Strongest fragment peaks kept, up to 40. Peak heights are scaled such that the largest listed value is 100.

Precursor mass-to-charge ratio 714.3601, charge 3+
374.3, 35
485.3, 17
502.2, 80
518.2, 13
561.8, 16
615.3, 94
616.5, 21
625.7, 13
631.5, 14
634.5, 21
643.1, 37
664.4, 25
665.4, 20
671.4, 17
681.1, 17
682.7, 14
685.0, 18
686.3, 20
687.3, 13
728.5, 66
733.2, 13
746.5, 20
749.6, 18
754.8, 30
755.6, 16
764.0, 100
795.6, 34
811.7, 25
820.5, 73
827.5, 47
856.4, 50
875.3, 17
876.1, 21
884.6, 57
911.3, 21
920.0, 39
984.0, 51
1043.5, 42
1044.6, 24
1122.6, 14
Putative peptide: GQIHLDSQQDYQLLQAQR, near certain, 99%
Elemental formula: C91H145N29O31
Theoretical neutral mass: 2140.0661 Da
Precursor mass error: -3.6 ppm
Matched intensity: 64%
Backbone bonds with an ion: 9 of 17
Observed mass: 2140.058 Da
Ions assigned:
374.3, 35 [y3]
485.3, 17 [y4-NH3]
502.2, 80 [y4]
518.2, 13 [?]
561.8, 16 [b10 2+]
615.3, 94 [y5]
616.5, 21 [y5 iso1]
625.7, 13 [?]
631.5, 14 [?]
634.5, 21 [b11-H2O 2+]
643.1, 37 [b11 2+]
664.4, 25 [b6]
665.4, 20 [?]
671.4, 17 [?]
681.1, 17 [?]
682.7, 14 [?]
685.0, 18 [?]
686.3, 20 [?]
687.3, 13 [?]
728.5, 66 [y6]
733.2, 13 [?]
746.5, 20 [?]
749.6, 18 [?]
754.8, 30 [b13-H2O 2+]
755.6, 16 [?]
764.0, 100 [b13 2+]
795.6, 34 [?]
811.7, 25 [?]
820.5, 73 [b14 2+]
827.5, 47 [?]
856.4, 50 [y7]
875.3, 17 [?]
876.1, 21 [?]
884.6, 57 [b15 2+]
911.3, 21 [?]
920.0, 39 [b16 2+]
984.0, 51 [b17 2+]
1043.5, 42 [?]
1044.6, 24 [?]
1122.6, 14 [b10]

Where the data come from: Species listed for the study: Mus musculus and Rattus norvegicus. Experimental condition: material: brain membrane fraction; treatment: affinity purification with anti-NRX1A; method: Orbitrap Elite, CID top10. For digestion, trypsin was used. How were the ions fragmented? By CID. Expect fragment mass errors of up to 0.5 m/z.